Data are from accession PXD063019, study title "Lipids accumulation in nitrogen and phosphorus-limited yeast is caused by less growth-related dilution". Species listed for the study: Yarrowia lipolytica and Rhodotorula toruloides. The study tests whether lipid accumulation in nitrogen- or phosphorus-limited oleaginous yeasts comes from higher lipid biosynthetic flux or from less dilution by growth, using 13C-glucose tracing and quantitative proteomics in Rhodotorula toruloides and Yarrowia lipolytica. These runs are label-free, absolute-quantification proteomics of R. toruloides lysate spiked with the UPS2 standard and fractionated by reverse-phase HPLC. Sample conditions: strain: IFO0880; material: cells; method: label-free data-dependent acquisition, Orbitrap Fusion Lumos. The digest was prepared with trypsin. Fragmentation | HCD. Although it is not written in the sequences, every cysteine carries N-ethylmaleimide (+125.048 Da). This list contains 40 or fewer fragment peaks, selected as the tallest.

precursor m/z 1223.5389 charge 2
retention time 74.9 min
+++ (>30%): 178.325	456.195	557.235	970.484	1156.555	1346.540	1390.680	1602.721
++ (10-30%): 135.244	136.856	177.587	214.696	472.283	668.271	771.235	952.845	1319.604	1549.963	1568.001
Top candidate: CLNTEGTPDAYGEPTIEGYYK
Confidence: fairly high, 90%
Modified residues: only the fixed ones; Chemical formula: C108H156N24O39S; Error: -2.0 ppm; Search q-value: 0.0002; Observed mass: 2445.063 Da; Order taken from the database: C1-N3, E5-T7, P8-D9, G12-E13, P14-K21
Ion assignments: y8 at 970.484 | y14 at 1602.721 | y10 at 1156.555 | b4 at 557.235 | b3 at 456.195 | y12 at 1390.680 | y11 at 1319.604 | b5-H2O at 668.271